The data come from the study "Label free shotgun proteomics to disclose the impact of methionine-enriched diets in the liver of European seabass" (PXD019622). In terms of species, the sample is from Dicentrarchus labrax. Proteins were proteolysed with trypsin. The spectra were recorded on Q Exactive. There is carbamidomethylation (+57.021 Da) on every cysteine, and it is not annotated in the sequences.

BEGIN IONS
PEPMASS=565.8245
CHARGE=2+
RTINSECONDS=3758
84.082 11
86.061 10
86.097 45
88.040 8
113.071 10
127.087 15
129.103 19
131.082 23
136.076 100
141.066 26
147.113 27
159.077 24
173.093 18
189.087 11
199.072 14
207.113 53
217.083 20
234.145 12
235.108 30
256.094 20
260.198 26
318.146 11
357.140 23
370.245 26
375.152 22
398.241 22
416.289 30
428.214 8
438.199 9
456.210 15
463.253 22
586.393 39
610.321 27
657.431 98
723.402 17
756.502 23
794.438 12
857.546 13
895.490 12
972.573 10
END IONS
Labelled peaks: {"84.08": "immonium K-NH3", "86.10": "immonium L/I", "88.04": "immonium D", "129.10": "y1-H2O", "131.08": "a2", "141.07": "b2-H2O", "147.11": "y1", "159.08": "b2", "189.09": "TD-CO internal", "199.07": "TD-H2O internal", "217.08": "TD internal", "256.09": "b3-H2O", "260.20": "y2", "357.14": "b4-H2O", "375.15": "b4", "416.29": "y4", "456.21": "b5-H2O", "586.39": "y6", "657.43": "y7", "756.50": "y8", "857.55": "y9", "972.57": "y10"}
Match: GTDTVAGIGVIK [0.99]
Elemental formula: C49H87N13O17
Calculated mass: 1129.6343 Da
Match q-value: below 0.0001
Taxon: Dicentrarchus labrax
Order not shown by the fragments: G1-T2, G7-I8, G9-V10